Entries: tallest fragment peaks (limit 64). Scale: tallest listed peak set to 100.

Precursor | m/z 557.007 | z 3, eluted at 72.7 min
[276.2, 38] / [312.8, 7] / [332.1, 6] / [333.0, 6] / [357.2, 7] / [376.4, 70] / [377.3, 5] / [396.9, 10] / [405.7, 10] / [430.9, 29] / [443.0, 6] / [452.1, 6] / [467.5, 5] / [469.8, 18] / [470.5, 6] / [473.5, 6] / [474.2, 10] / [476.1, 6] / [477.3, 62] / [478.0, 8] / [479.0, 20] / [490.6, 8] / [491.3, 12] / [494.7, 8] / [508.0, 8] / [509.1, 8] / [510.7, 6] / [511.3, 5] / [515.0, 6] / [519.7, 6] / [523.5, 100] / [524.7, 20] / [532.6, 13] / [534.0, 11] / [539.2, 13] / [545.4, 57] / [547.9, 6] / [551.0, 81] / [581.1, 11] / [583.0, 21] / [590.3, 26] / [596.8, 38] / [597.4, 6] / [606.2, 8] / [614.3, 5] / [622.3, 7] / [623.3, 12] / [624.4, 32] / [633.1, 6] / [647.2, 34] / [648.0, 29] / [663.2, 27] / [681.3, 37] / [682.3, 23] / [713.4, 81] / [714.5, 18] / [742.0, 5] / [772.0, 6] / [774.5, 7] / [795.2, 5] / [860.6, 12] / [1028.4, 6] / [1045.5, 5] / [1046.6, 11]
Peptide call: (tmt)-TGILVFQGFTK(tmt) - 99%
Molecular formula: C74[13C]8H131N15[15N]2O19
Share of listed intensity explained: 56%
Backbone bonds with an ion: 7 of 10
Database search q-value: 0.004
Protein match: FERM, ARHGEF and pleckstrin domain-containing protein 1 (FARP1, Q9Y4F1)
Location: 247-257
Species: Homo sapiens
Peptide ends: one end was not made by the enzyme
Stretches of unproven order: T1-L4
What each peak is:
| m/z | ion |
|---|---|
| 523.5 | b8++ |
| 551.0 | precursor-H2O+++ |
| 713.4 | b5 |
| 376.4 | y1 |
| 477.3 | y2 |
| 596.8 | b9++ |
| 681.3 | y4 |
| 647.2 | b10++ |
| 624.4 | y3 |
| 430.9 | b6++ |
| 479.0 | y6++ |
| 714.5 | b5 isotope |
| 469.8 | y6-H2O++ |
| 860.6 | b6 |
| 494.7 | b7++ |
| 312.8 | y3++ |
| 1045.5 | b8 |
| 614.3 | b4 |
| 377.3 | y1 isotope |

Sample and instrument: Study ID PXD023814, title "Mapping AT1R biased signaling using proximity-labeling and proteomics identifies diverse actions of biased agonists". The analysed material came from Homo sapiens. The sample: material: cells (streptavidin-enriched proximity-labeled proteins); genotype: doxycycline-inducible AT1R-APEX overexpression; extract: biotin-streptavidin enrichment; method: TMT multiplexed labeling, Orbitrap. Cleavage enzyme: trypsin. Fragmentation used: CID. Fragment masses are of low resolution, good to about 0.5 m/z.